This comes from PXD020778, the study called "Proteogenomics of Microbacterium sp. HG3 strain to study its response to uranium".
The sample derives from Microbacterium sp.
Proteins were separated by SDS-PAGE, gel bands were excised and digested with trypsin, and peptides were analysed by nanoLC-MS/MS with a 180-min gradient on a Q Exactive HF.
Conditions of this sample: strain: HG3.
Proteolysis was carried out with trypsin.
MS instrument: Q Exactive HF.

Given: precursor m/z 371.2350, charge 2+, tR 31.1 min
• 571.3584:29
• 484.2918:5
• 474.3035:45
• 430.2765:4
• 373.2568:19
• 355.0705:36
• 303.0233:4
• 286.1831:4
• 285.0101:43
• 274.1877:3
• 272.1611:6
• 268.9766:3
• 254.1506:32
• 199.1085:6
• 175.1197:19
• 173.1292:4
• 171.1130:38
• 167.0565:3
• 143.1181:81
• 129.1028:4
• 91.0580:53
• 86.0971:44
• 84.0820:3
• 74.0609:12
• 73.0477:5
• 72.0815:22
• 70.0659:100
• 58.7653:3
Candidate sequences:
- GLPTVVR - 0.99
Modifications: none; Formula: C33H60N10O9; Calculated monoisotopic mass: 740.4545 Da; Matched intensity: 67%; Precursor neutral mass: 740.455 Da; Residues the ladder does not order: G1-L2
Marked peaks: 175.1197 y1 +R, 274.1877 y2 +V, 373.2568 y3 +V, 474.3035 y4 +T, 571.3584 y5 +P, 286.1831 y5++, 171.1130 b2 +GL, 143.1181 a2, 199.1085 internal PT, 70.0659 Imm-P, 72.0815 Imm-V, 74.0609 Imm-T, 86.0971 Imm-L/I